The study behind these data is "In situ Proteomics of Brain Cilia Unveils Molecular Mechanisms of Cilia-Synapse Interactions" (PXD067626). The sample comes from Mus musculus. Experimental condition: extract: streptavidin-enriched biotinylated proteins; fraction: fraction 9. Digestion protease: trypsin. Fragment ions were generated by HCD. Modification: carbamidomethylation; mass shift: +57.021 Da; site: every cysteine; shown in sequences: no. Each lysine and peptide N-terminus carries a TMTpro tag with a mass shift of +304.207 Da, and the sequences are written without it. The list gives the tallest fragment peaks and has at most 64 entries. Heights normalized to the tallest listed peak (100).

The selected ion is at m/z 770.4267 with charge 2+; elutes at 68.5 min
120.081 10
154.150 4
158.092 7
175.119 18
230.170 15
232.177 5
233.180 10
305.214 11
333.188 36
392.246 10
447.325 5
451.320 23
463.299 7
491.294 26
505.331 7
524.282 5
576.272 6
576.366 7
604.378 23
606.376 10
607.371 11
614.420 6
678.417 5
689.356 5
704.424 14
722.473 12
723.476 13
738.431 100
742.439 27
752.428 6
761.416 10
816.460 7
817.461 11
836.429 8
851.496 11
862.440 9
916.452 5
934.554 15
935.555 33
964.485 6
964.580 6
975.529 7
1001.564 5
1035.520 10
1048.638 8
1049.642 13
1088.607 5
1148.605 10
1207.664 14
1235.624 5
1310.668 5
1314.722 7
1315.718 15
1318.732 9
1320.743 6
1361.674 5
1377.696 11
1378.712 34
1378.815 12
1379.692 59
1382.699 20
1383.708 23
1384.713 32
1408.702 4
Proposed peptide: SLAQFLGADASR
Match confidence: 99%
Modifications: only the fixed ones | Theoretical neutral mass: 1538.8377 Da | Matched intensity: 23% | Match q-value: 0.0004 | Specificity: one end was not made by the enzyme | Residues the ladder does not order: G7-D9, A10-S11
Peak assignments:
- 120.081: imm(F)
- 158.092: y(1)-NH3
- 175.119: y(1)
- 305.214: intact tag
- 333.188: y(3)
- 392.246: b(1)
- 505.331: b(2)
- 576.272: y(6)
- 576.366: b(3)
- 689.356: y(7)
- 704.424: b(4)
- 761.416: prec-H2O++
- 836.429: y(8)
- 851.496: b(5)
- 964.485: y(9)
- 964.580: b(6)
- 1035.520: y(10)
- 1148.605: y(11)
- 1207.664: b(9)